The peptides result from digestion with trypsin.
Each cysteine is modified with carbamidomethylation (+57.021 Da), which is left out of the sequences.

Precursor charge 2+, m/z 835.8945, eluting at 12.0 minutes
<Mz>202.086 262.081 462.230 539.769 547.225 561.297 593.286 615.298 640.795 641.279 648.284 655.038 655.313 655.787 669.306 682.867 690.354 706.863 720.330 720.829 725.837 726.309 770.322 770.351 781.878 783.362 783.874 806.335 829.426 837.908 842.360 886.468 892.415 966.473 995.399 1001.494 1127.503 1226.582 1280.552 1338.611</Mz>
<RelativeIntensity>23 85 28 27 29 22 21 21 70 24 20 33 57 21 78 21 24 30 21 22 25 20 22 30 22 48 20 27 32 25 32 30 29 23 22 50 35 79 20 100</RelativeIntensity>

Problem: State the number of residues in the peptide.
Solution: It has 16 residues.

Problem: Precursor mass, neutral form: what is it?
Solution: Take the m/z, subtract 1.00728, multiply what remains by 2, and you get 1669.774 Da.

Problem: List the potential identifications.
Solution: TCAIVCHPNGVAGMAL
Confidence: 99%

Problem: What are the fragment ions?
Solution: {"462.230": "y5+", "561.297": "y6+", "829.426": "y9+", "966.473": "y10+", "262.081": "b2+", "842.360": "b7+", "640.795": "b12++", "669.306": "b13++", "770.351": "b15++", "547.225": "b10-NH3++", "725.837": "b14-H2O++", "726.309": "b14-NH3++"}

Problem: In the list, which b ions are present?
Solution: b2, b7, b12, b13 and b15.

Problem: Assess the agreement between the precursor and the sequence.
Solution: Theoretical m/z 835.8942; mass error +0.4 ppm.

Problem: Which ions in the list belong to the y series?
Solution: y5, y6, y9 and y10.

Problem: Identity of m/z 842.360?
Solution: Ion b7+ is the peak at m/z 842.360: the first 7 residues (TCAIVCH), charge 1+.